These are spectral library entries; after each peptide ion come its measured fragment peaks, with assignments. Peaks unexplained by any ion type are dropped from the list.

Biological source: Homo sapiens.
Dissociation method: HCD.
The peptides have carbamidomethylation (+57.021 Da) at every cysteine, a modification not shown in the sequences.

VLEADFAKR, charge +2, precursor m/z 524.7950
120.0812 48 Imm-F
158.0930 16 y1-17
173.0925 15 int(EA-28)
175.1194 239 y1
183.0768 20 int(EA-18)
185.1653 763 a2
200.1399 16 int(AK)
201.0876 15 int(EA)
213.1602 320 b2
215.1395 98 int(LE-28)
243.1343 93 int(LE)
261.1638 51 y4^2
286.1869 16 y2-17
298.1027 26 int(EAD-18)
303.2137 50 y2
314.1714 16 int(LEA)
316.1148 16 int(EAD)
318.6775 23 y5^2
334.1409 18 int(ADF)
342.2035 42 b3
354.1953 73 y6^2
357.2229 13 y3-17
374.2516 97 y3
409.7123 211 y7-18^2
418.7179 72 y7^2
429.1988 12 int(LEAD)
475.2596 164 y8^2
504.2919 26 y4-17
521.3206 496 y4
619.3187 19 y5-17
636.3475 239 y5
690.3581 23 y6-17
707.3848 512 y6
818.4169 123 y7-18
836.4276 999 y7
949.5123 128 y8
Chance of being right: 99%

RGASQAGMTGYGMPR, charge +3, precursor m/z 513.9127
136.0759 543 Imm-Y
159.0768 63 int(AS)
175.1191 347 y1
233.0954 57 int(MT)
255.1452 318 y2-17
260.1056 62 int(AGM)
272.1721 235 y2
372.1973 71 b4
403.2132 80 y3
460.2340 743 y4
472.2633 56 a5
500.2578 440 b5
543.3004 145 a6
571.2957 125 b6
600.3223 148 a7
611.2892 70 b7-17
623.2968 351 y5
628.3167 999 b7
680.3186 739 y6
731.3618 242 a8
759.3581 328 b8
781.3676 492 y7
912.4029 73 y8
917.4285 105 b10
951.4199 59 y9-18
969.4314 83 y9
Chance of being right: 99%